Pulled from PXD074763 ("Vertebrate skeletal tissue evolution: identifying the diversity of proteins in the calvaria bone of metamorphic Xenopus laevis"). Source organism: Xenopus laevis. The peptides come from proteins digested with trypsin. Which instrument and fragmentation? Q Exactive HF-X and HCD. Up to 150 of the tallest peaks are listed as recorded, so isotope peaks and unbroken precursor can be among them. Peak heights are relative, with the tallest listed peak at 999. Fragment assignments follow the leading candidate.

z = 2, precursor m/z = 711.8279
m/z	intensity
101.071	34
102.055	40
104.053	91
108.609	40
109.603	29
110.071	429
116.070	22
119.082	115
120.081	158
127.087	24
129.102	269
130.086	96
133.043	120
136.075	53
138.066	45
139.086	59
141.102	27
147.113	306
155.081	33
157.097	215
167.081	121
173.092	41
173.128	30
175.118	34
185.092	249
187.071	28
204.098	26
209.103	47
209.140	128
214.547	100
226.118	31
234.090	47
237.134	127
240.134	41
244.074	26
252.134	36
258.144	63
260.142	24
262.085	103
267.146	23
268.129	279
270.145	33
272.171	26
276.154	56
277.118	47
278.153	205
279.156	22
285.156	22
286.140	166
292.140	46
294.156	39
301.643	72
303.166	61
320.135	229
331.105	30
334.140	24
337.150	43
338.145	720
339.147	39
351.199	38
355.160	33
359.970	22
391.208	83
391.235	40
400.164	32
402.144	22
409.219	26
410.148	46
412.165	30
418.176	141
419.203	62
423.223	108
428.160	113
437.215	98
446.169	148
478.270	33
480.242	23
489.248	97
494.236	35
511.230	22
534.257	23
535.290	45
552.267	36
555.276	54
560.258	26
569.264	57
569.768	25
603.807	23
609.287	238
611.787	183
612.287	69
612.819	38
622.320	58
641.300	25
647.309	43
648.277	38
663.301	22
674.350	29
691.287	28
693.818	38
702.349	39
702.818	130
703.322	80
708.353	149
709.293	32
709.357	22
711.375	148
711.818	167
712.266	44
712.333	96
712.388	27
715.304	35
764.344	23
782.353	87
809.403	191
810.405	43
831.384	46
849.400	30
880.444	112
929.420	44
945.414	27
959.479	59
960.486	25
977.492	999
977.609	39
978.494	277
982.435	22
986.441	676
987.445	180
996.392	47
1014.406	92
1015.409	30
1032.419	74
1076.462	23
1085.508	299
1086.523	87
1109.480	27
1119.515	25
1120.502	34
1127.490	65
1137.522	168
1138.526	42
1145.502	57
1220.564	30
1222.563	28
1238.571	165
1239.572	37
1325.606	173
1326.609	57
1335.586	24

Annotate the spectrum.
147.11 y_1 +K | 278.15 y_2 +M | 391.24 y_3 +I | 478.27 y_4 +S | 535.29 y_5 +G | 622.32 y_6 +S | 782.35 y_7 +C(+57.02) | 929.42 y_8 +F | 986.44 y_9 +G | 1085.51 y_10 +V | 1222.56 y_11 +H | 611.79 y_11^2 | 647.31 y_12^2 +A | 338.15 b_3 +EAH | 437.22 b_4 +V | 494.24 b_5 +G | 641.30 b_6 +F | 1032.42 b_10 | 1145.50 b_11 +I | 129.10 y_1-H2O | 130.09 y_1-NH3 | 260.14 y_2-H2O | 764.34 y_7-H2O | 534.26 y_10-H2O^2 | 320.14 b_3-H2O | 419.20 b_4-H2O | 1014.41 b_10-H2O | 1127.49 b_11-H2O | 102.06 a_1 | 173.09 a_2 | 409.22 a_4 | 702.82 parent-H2O^2 | 240.13 internal GSI-H2O | 258.14 internal GSI | 294.16 internal HVG | 104.05 imm M | 110.07 imm H | 120.08 imm F | 133.04 imm C(cam) | 279.16 y_2 13C | 339.15 b_3 13C | 612.29 y_11^2 13C | 703.32 parent-H2O^2 13C | 987.45 y_9 13C | 1015.41 b_10-H2O 13C

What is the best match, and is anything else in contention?
EAHVGFC(+57.02)SGSIMK
Reliability: 99%

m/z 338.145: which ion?
The peak at m/z 338.145 is b_3: the first 3 residues (EAH), charge 1+.

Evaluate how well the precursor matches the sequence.
Error in ppm: -1.3 (calculated m/z 711.8289).

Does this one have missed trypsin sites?
Zero missed sites.

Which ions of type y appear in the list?
y1, y2, y3, y4, y5, y6, y7, y8, y9, y10, y11 and y12.